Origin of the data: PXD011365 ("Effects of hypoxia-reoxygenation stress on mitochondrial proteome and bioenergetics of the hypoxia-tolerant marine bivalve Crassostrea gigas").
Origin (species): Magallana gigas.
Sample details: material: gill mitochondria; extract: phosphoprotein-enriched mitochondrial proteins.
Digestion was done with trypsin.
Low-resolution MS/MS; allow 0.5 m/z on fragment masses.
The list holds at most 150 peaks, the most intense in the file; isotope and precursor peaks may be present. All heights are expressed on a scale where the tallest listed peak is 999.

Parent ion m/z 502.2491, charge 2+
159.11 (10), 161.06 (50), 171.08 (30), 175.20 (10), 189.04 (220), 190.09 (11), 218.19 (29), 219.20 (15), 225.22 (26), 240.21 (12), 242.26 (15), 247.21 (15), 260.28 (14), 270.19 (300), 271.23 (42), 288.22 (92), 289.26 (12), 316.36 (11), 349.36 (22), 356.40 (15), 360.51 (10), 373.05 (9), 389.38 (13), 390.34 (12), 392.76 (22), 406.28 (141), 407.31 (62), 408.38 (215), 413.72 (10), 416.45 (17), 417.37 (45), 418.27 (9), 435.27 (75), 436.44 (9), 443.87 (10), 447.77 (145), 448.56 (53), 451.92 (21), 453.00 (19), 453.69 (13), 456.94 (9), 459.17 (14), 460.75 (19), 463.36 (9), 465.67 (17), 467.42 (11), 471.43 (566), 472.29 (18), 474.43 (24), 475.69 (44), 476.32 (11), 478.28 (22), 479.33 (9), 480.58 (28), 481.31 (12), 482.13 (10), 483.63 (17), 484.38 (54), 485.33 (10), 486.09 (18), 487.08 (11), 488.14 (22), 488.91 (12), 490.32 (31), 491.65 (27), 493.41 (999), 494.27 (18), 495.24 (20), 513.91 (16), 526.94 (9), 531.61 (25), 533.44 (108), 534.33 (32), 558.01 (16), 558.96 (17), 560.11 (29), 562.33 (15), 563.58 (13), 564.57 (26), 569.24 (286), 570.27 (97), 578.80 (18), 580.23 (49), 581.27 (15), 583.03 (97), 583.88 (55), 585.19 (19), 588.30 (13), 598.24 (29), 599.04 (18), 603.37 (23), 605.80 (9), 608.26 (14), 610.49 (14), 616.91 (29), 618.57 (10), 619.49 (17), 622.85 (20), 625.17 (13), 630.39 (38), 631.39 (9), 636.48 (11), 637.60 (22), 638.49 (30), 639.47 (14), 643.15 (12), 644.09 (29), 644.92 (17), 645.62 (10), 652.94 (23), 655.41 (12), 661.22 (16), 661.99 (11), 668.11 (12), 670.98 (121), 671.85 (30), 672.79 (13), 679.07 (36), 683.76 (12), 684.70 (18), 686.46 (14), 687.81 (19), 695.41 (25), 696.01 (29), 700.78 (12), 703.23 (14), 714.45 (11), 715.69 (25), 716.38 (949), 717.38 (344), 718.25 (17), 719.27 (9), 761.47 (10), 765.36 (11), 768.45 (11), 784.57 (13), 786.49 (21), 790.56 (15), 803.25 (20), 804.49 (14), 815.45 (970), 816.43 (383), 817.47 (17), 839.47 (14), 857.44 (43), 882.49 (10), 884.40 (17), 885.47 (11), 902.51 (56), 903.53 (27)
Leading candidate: TSVFYGMAK [99%]
Molecular formula: C46H70N10O13S
Precursor error: -0.8 ppm
Bond coverage: 8 of 8
Annotation: 161.06 is a2, 171.08 is b2-H2O, 189.04 is b2, 218.19 is y2, 270.19 is b3-H2O, 288.22 is b3, 349.36 is y3, 406.28 is y4, 408.38 is y7²⁺, 435.27 is b4, 436.44 is b4 iso1, 493.41 is p-H2O²⁺, 569.24 is y5, 570.27 is y5 iso1, 580.23 is b5-H2O, 581.27 is b5-H2O iso1, 598.24 is b5, 716.38 is y6, 717.38 is y6 iso1, 786.49 is b7, 815.45 is y7, 816.43 is y7 iso1, 857.44 is b8, 902.51 is y8, 903.53 is y8 iso1